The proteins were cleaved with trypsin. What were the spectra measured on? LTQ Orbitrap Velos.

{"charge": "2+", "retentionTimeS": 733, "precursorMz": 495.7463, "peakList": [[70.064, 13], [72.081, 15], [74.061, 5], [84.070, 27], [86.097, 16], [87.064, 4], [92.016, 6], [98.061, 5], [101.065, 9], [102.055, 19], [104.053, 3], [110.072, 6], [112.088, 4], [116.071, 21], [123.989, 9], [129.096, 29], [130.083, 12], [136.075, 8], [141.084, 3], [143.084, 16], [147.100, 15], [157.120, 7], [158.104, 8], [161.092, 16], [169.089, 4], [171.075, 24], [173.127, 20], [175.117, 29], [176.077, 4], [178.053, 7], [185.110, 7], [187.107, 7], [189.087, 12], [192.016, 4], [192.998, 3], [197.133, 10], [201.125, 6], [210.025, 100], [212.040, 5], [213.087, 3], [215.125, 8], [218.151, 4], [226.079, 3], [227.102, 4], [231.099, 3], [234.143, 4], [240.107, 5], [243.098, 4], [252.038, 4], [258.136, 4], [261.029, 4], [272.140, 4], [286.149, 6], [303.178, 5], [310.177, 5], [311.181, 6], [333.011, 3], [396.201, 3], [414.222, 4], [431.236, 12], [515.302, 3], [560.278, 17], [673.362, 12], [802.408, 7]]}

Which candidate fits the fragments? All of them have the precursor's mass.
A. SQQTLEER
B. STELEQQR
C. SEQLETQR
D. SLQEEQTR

The peptide is STELEQQR (B).

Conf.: 99%
Peak annotations: T immonium 74.06, L/I immonium 86.10, E immonium 102.06, R-NH3 immonium 112.09, a2 161.09, b2-H2O 171.08, y1 175.12, b2 189.09, y2-NH3 286.15, y2 303.18, y3 431.24, y4 560.28, y5 673.36, y6 802.41